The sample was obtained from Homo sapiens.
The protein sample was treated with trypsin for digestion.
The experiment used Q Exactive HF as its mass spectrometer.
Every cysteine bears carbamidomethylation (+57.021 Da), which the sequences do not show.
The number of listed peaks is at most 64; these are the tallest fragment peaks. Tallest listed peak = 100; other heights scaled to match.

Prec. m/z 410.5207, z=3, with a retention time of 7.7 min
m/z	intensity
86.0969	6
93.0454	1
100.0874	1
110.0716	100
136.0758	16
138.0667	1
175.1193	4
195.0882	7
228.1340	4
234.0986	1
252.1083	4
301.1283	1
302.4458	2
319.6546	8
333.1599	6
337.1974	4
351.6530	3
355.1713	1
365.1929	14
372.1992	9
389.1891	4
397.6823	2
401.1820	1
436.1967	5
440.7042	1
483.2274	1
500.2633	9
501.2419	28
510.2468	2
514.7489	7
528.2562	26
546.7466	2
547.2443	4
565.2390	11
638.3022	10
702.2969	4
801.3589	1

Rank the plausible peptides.
1) HGGLYHENM[Oxidation]R [almost certain, 99%]

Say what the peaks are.
imm L/I = 86.0969, imm H = 110.0716, imm Y = 136.0758, y1 = 175.1193, b2 = 195.0882, int. GGL = 228.1340, b3-H2O = 234.0986, b3 = 252.1083, int. YH = 301.1283, y5-CH4SO^2+ = 319.6546, b6^2+ = 333.1599, a4 = 337.1974, y5^2+ = 351.6530, b4 = 365.1929, y3-CH4SO = 372.1992, parent-CH4SO^3+ = 389.1891, b7^2+ = 397.6823, y3 = 436.1967, a5 = 500.2633, y4-CH4SO = 501.2419, b5-H2O = 510.2468, y9-CH4SO^2+ = 514.7489, b5 = 528.2562, y9^2+ = 546.7466, y4 = 565.2390, y5-CH4SO = 638.3022, y5 = 702.2969, y6-CH4SO = 801.3589

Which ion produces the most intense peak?
Peak at m/z 110.0716, assigned imm H: the immonium ion of histidine.

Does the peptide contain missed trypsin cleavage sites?
Zero missed sites.

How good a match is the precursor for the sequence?
Using the theoretical m/z of 410.5209, one obtains an error of -0.4 ppm.

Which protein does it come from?
Complement factor H (CFH, P08603), residues 332 to 341.